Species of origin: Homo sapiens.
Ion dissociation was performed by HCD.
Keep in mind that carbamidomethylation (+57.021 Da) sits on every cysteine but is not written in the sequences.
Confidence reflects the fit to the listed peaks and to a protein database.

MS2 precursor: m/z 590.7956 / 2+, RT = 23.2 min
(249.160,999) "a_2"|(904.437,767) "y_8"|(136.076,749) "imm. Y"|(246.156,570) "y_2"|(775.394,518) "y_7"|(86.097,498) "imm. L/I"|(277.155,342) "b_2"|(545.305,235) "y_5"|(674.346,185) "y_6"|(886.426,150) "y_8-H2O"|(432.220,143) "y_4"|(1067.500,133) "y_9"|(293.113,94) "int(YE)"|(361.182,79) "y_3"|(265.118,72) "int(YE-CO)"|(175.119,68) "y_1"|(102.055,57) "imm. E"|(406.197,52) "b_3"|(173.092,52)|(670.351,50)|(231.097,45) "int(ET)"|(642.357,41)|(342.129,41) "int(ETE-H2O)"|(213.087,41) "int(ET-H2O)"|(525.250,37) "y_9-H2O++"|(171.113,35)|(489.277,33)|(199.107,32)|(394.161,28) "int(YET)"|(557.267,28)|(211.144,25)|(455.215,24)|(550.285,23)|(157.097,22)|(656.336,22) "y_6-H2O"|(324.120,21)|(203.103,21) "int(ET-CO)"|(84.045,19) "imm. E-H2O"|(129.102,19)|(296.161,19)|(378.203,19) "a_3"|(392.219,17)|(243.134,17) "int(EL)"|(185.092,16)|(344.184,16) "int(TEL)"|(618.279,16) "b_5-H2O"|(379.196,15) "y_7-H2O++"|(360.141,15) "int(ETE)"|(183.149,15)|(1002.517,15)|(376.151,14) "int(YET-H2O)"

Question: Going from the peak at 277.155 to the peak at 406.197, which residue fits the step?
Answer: The distance between the peaks is 129.042, which fits the residue mass of glutamate (E), 129.043.

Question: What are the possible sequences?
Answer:
#1 LYETELADAR (high)

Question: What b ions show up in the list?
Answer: b2 and b3.

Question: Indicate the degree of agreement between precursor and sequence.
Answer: Calculation gives m/z 590.7959, hence an error of -0.4 ppm.

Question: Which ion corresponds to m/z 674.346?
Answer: The signal at m/z 674.346 is annotated y_6: the last 6 residues (ELADAR), charge 1+.